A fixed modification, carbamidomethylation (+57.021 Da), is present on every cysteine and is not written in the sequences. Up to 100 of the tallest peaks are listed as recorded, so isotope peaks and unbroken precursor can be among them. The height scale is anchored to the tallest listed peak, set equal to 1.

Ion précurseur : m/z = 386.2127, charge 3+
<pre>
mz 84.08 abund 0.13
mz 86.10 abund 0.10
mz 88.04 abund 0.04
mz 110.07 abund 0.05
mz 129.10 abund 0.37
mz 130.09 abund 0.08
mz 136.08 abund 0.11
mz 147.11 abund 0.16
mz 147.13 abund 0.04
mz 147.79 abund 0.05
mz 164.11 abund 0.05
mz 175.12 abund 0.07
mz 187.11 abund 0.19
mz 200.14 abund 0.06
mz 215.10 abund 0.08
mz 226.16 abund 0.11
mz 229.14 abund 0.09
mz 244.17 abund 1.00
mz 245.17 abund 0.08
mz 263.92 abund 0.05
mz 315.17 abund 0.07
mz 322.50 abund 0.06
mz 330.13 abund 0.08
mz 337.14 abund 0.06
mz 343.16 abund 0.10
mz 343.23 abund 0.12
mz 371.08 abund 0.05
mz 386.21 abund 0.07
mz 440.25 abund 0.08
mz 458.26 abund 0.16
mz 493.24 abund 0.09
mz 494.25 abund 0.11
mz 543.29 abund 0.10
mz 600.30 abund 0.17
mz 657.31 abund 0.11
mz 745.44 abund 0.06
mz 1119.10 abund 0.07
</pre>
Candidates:
* AKGEVDVDVPK	very strong, 99%
Molecular formula: C50H85N13O18
Calculated monoisotopic mass: 1155.6136 Da
Error: +2.3 ppm
Explained intensity: 67%
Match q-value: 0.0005
Species: Homo sapiens
Observed mass: 1155.616 Da
Peak identities:
m/z 244.17: y2
m/z 129.10: y1-H2O
m/z 187.11: int. VD-CO
m/z 600.30: b6
m/z 147.11: y1
m/z 458.26: y4
m/z 84.08: imm. K-NH3
m/z 343.23: y3
m/z 226.16: y2-H2O
m/z 215.10: int. VD
m/z 245.17: y2+i
m/z 440.25: y4-H2O
m/z 130.09: y1-NH3
m/z 330.13: int. DVD
m/z 315.17: int. KGE
m/z 200.14: b2
m/z 88.04: imm. D

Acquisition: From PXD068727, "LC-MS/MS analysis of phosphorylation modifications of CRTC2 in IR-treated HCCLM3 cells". The analysed material came from Homo sapiens. Sample conditions: strain: HCCLM3; material: cells; treatment: ionizing irradiation; extract: CRTC2 pull-down, tryptic digest. Proteins were cut into peptides with trypsin. Peptides were fragmented with HCD and the spectra were recorded on Orbitrap Eclipse.